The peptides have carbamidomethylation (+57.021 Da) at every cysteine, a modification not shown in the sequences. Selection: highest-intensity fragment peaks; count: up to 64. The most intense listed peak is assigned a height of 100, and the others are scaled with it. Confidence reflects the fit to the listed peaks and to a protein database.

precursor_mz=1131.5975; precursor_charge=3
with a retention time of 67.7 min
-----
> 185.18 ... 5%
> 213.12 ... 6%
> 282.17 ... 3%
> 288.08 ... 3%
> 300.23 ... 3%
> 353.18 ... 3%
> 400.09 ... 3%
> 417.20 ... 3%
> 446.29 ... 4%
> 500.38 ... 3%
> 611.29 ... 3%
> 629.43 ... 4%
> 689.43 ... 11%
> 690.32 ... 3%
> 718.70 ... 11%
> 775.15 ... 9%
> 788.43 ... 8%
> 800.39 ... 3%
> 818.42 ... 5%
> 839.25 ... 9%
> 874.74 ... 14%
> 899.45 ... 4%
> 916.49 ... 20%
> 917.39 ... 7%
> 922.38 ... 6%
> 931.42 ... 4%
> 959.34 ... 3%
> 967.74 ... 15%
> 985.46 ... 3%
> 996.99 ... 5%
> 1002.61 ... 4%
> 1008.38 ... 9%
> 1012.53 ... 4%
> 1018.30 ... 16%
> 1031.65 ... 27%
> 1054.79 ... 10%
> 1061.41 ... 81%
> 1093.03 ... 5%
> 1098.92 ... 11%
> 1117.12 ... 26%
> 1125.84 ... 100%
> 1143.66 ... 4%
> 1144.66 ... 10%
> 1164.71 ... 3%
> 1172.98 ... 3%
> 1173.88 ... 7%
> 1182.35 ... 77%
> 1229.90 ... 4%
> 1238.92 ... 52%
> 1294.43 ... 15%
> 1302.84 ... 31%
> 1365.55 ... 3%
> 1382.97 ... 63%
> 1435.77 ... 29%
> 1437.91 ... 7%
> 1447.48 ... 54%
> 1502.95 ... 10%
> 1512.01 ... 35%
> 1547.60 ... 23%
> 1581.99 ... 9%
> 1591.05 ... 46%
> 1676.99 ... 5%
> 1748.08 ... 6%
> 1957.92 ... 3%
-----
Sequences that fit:
1) VLSAEECQLIQSTWAKLGPHLDKVGGEALSR (99%)
PTMs: only the fixed ones
Calculated monoisotopic mass: 3391.7558 Da
Error: +4.4 ppm
Matched intensity: 78%
Bonds covered: 23 of 30
Source protein: Hemoglobin subunit alpha-D-like (LOC110089112, A0A6J0V5V6)
Taxon: Pogona vitticeps
Neutral mass: 3391.771 Da
Stretches of unproven order: G18-H20, G25-E27, A28-R31
Peak assignments: y20++ = 1061.41 | y22++ = 1182.35 | y25++ = 1382.97 | y26++ = 1447.48 | y23++ = 1238.92 | y29++ = 1591.05 | y27++ = 1512.01 | y24++ = 1302.84 | y14 = 1435.77 | y10 = 1031.65 | y28++ = 1547.60 | y9 = 916.49 | y19++ = 1018.30 | b23-H2O++ or y24-NH3++ = 1294.43 | y18++ = 967.74 | y17++ = 874.74 | y30+++ = 1098.92 | y14++ = 718.70 | y7 = 689.43 | y11 = 1144.66 | y27-H2O++ = 1502.95 | y15++ = 775.15 | b18++ or y27+++ = 1008.38 | y29-H2O++ = 1581.99 | y16++ = 839.25 | y8 = 788.43 | b2 = 213.12 | y17 = 1748.08 | y16 = 1676.99 | a2 = 185.18 | b6 = 629.43 | y4 = 446.29 | y23-H2O++ = 1229.90 | b10 = 1143.66 | b9-H2O = 1012.53 | y7 13C = 690.32 | b5 = 500.38 | b4-H2O = 353.18 | b6-H2O = 611.29 | b3-H2O = 282.17 | b3 = 300.23 | b17 = 1957.92

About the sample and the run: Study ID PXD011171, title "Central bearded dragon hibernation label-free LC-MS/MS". Species: Pogona vitticeps. The proteins were cleaved with trypsin. Instrument | Orbitrap Fusion Lumos. The fragment scans are low resolution (about ±0.5 m/z).